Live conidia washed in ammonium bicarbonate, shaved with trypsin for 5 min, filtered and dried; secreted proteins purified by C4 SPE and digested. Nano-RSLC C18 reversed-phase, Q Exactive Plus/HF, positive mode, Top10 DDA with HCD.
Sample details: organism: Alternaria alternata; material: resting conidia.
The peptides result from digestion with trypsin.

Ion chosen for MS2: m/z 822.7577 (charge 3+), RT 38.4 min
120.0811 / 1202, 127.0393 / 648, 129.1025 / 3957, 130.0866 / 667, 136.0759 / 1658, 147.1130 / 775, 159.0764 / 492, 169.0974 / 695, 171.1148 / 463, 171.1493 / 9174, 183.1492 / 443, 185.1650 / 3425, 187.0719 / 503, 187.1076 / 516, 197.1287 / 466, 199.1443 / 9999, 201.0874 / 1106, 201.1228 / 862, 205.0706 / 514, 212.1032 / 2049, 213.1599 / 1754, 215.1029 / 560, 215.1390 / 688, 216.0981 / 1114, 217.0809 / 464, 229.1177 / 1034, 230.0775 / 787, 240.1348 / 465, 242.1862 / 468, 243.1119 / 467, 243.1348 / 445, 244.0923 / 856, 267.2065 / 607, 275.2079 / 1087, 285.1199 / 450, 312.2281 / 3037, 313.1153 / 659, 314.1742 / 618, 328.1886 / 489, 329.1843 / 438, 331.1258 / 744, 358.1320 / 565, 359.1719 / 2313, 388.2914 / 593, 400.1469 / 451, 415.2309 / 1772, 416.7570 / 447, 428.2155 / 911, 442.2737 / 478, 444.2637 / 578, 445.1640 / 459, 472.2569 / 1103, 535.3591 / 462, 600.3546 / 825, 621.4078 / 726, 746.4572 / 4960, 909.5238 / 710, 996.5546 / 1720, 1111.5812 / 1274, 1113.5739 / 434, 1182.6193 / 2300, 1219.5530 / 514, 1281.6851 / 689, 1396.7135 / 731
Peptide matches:
1) VVLVDNTSNQDVADSYPNFLKK 99%
Mods: none | Elemental formula: C109H172N28O37 | Calculated monoisotopic mass: 2465.2438 Da | Mass error: +3.0 ppm | Protein: Homoserine dehydrogenase (AA0117_g813, A0A177DWQ1) | Protein positions: 93-114 | Observed mass: 2465.251 Da | Order not shown by the fragments: V4-Q10, P17-N18
Assigned peaks:
- 120.0811: imm(F)
- 129.1025: y1-H2O+
- 130.0866: y1-NH3+
- 136.0759: imm(Y)
- 147.1130: y1+
- 159.0764: internal-AD-CO
- 171.1148: internal-VA
- 171.1493: a2+
- 185.1650: internal-VL-CO
- 187.0719: internal-AD
- 187.1076: internal-VD-CO
- 199.1443: b2+
- 212.1032: internal-PN
- 213.1599: internal-VL
- 215.1029: internal-VD
- 216.0981: internal-NT
- 230.0775: internal-DN
- 242.1862: internal-LK
- 244.0923: internal-QD
- 275.2079: y2+
- 312.2281: b3+
- 313.1153: internal-DNT-H2O
- 328.1886: internal-LVD
- 331.1258: internal-DNT
- 359.1719: internal-PNF
- 388.2914: y3+
- 472.2569: internal-PNFL
- 535.3591: y4+
- 600.3546: internal-PNFLK
- 746.4572: y6+
- 909.5238: y7+
- 996.5546: y8+
- 1111.5812: y9+
- 1182.6193: y10+
- 1281.6851: y11+
- 1396.7135: y12+